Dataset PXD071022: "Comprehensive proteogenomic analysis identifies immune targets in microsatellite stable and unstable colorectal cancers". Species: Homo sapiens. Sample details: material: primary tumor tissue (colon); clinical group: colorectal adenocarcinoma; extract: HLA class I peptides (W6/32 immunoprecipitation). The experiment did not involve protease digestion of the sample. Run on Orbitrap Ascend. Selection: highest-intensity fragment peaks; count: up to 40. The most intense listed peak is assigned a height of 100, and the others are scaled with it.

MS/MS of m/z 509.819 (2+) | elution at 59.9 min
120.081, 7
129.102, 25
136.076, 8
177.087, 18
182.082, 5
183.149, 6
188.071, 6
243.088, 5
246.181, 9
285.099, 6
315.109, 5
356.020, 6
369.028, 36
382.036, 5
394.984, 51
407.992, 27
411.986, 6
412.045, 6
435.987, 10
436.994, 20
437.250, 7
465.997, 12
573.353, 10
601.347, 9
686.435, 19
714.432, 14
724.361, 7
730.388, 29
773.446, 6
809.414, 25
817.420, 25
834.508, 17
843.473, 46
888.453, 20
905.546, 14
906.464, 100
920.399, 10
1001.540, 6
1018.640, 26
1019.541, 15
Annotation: 246.181 (y2) | 834.508 (y7) | 905.546 (y8) | 773.446 (b7) | 120.081 (imm F)
Putative peptide: IAKDFVVKV [good]
PTMs: none; Formula: C49H83N11O12; Cleavages seen: 3 of 8; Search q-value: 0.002; Source protein: Collagen alpha-1(VI) chain (COL6A1, P12109); Protein's organism: Homo sapiens; Precursor neutral mass: 1017.623 Da; Order taken from the database: K3-V7, K8-V9